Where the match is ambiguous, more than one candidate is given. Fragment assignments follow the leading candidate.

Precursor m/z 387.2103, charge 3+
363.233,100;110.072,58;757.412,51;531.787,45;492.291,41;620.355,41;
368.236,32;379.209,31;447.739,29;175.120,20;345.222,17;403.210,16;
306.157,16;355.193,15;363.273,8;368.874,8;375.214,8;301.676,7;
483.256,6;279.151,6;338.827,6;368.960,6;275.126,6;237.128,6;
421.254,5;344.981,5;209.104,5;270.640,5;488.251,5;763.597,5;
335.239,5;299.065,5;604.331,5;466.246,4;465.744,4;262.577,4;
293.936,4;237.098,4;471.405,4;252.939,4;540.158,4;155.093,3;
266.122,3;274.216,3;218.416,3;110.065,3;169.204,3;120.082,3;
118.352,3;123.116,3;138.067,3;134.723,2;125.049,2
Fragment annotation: 175.120 [y1+ +R] | 421.254 [y3+ +FV] | 492.291 [y4+ +A] | 620.355 [y5+ +Q] | 757.412 [y6+ +H] | 379.209 [y6++] | 447.739 [y7++ +H] | 483.256 [y8++ +A] | 531.787 [y9++ +P] | 403.210 [b4+] | 270.640 [b5++ +H] | 375.214 [a4+] | 209.104 [AH internal] | 275.126 [HH internal] | 306.157 [PAH internal] | 110.072 [Imm-H] | 120.082 [Imm-F]
Possible peptides:
1. PPAHHQAFVR, firm, 99%
Modified residues: none; Explained intensity: 56%; From protein: Hyaluronidase-3 (HYAL3, O43820); Position in protein: 252-261; Precursor neutral mass: 1158.609 Da; Order not shown by the fragments: F8-V9

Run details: The specimen is from Homo sapiens. The spectra were recorded with HCD fragmentation.